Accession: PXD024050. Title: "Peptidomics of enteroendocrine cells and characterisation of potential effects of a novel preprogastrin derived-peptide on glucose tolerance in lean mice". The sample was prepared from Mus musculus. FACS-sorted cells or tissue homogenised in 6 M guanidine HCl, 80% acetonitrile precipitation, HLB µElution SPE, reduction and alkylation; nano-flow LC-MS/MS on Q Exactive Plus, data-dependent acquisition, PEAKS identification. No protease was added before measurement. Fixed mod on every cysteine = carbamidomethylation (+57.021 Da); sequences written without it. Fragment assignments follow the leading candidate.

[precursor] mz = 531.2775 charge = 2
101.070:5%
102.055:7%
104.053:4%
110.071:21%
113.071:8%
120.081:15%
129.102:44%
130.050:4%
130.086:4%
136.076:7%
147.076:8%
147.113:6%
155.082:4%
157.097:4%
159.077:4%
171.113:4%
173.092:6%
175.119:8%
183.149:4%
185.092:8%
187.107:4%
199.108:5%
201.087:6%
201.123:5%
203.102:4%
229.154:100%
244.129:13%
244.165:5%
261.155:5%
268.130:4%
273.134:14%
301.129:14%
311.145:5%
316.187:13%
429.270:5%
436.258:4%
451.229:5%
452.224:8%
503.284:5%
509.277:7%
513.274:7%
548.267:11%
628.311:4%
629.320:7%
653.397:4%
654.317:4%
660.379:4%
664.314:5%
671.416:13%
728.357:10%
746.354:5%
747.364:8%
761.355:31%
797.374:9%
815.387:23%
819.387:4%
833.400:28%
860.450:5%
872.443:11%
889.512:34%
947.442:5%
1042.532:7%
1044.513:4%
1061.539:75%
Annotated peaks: 199.108 = b2-NH3 | 229.154 = y2 | 316.187 = y3 | 548.267 = b6 | 728.357 = b8-H2O | 815.387 = b9-H2O | 833.400 = b9
Leading candidate: KSSTGSPTSPI
Confidence: 90%
Alternative assignments: none
Mods: none; Formula: C44H76N12O18; Calculated mass: 1060.5401 Da; Explained intensity: 26%; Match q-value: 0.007; Residues the ladder does not order: K1-S6, P7-T8, P10-I11